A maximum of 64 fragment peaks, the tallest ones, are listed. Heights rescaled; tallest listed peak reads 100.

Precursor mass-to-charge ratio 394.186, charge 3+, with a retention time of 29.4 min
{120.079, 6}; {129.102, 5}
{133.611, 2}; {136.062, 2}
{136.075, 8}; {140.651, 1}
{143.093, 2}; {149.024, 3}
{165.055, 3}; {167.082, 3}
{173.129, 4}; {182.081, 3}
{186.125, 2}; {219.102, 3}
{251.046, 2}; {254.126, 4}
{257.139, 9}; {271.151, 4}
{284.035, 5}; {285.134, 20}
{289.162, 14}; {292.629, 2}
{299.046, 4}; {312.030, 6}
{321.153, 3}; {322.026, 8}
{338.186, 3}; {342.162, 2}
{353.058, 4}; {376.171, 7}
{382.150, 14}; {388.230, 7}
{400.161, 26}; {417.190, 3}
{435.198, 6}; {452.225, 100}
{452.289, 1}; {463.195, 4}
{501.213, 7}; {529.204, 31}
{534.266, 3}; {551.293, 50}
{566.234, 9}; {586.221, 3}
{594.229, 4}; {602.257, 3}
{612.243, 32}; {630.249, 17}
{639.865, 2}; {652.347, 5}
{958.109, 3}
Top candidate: HFDETVNRY
Assignment confidence: 0.99
Runners-up: nothing close
Explained intensity: 72% | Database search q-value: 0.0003 | Source protein: Dolichyl-diphosphooligosaccharide--protein glycosyltransferase subunit 1 (RPN1, P04843) | Residues: 495-503 | Order not shown by the fragments: H1-F2, N7-R8
Peak identities:
- immonium F, 120.079
- immonium Y, 136.075
- y1, 182.081
- a2, 257.139
- internal NR, 271.151
- b2, 285.134
- y2-NH3, 321.153
- b3-H2O, 382.150
- b3, 400.161
- y3-NH3, 435.198
- y3, 452.225
- b4, 529.204
- y4-NH3, 534.266
- y4, 551.293
- a5, 602.257
- b5-H2O, 612.243
- b5, 630.249
- y5, 652.347

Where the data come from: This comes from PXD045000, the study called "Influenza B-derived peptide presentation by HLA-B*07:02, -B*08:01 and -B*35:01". The origin of the sample is Homo sapiens. Conditions of this sample: strain: C1R.B*35:01; material: B-lymphoblastoid cells; genotype: transfected with HLA-B*35:01; treatment: uninfected; extract: HLA class I peptides immunopurified with W6/32 antibody; fraction: pool 1. No digest: the peptides were measured without adding a protease. Instrument used: Q Exactive.